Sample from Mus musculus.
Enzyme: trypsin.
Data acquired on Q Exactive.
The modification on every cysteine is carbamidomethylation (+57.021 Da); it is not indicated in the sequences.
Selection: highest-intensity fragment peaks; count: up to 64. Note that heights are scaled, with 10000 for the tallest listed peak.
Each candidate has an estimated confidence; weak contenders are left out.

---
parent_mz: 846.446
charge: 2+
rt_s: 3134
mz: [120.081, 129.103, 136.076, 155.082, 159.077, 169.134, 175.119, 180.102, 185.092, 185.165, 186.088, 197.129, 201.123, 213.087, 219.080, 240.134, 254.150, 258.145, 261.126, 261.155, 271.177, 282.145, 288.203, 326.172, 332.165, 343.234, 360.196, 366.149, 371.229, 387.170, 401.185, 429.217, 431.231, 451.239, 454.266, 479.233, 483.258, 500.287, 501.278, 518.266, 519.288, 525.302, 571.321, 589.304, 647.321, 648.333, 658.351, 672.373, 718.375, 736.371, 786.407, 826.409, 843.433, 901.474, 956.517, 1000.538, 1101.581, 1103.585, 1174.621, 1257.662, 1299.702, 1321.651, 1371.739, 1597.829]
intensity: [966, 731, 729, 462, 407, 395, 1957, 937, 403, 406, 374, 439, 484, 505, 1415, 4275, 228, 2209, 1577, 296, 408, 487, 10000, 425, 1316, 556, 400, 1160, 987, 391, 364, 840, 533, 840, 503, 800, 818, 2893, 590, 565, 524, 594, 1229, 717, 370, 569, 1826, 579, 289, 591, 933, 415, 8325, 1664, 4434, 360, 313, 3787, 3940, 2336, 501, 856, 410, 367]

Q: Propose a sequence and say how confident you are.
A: ASVIM[Oxidation]AFIGQSAPDIR
Confidence: near certain

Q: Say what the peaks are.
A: 175.119 (y1) | 288.203 (y2) | 500.287 (y4) | 571.321 (y5) | 658.351 (y6) | 786.407 (y7) | 843.433 (y8) | 956.517 (y9) | 1103.585 (y10) | 1174.621 (y11) | 1321.651 (y12) | 159.077 (b2) | 258.145 (b3) | 371.229 (b4) | 518.266 (b5) | 589.304 (b6) | 736.371 (b7) | 271.177 (y2-NH3) | 483.258 (y4-NH3) | 826.409 (y8-NH3) | 1257.662 (y12-CH4SO) | 240.134 (b3-H2O) | 454.266 (b5-CH4SO) | 525.302 (b6-CH4SO) | 672.373 (b7-CH4SO) | 343.234 (a4) | 185.092 (int. PD-CO) | 186.088 (int. GQ) | 213.087 (int. PD) | 219.080 (int. M[Oxidation]A) | 261.126 (int. IM[Oxidation]) | 326.172 (int. PDI) | 332.165 (int. IM[Oxidation]A) | 360.196 (int. VIM[Oxidation]) | 366.149 (int. M[Oxidation]AF) | 431.231 (int. VIM[Oxidation]A) | 479.233 (int. IM[Oxidation]AF) | 120.081 (imm. F)

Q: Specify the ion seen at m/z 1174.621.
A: The peak at m/z 1174.621 is assigned to y11, which represents the last 11 residues (AFIGQSAPDIR), charge 1+.